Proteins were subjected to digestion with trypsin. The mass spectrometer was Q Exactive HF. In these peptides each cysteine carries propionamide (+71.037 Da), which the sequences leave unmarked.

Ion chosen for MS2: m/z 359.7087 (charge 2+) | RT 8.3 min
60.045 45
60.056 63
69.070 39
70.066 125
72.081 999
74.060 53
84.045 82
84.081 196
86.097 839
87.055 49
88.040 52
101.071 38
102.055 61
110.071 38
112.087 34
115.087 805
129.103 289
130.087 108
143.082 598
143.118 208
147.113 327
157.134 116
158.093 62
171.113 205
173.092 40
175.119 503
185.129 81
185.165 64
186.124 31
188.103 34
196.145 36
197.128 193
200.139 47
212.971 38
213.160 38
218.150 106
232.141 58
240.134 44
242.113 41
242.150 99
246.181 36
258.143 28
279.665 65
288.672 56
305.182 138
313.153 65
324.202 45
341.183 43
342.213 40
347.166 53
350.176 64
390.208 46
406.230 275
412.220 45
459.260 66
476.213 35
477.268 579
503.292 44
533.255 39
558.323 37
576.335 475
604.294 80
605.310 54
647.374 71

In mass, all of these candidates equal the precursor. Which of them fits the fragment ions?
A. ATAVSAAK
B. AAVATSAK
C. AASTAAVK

The answer is AAVATSAK, option B. Matched b and y fragment ions: 4 for A, 10 for B and 6 for C.

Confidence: 0.99
Matched peaks: 60.045 = S immonium | 72.081 = V immonium | 74.060 = T immonium | 84.081 = K-NH3 immonium | 115.087 = a2 | 129.103 = y1-H2O | 130.087 = y1-NH3 | 143.082 = b2 | 143.118 = int. AV-CO | 147.113 = y1 | 171.113 = int. AV | 173.092 = int. AT | 200.139 = y2-H2O | 218.150 = y2 | 242.150 = b3 | 279.665 = y6-H2O 2+ | 288.672 = y6 2+ | 305.182 = y3 | 406.230 = y4 | 459.260 = y5-H2O | 477.268 = y5 | 558.323 = y6-H2O | 576.335 = y6 | 647.374 = y7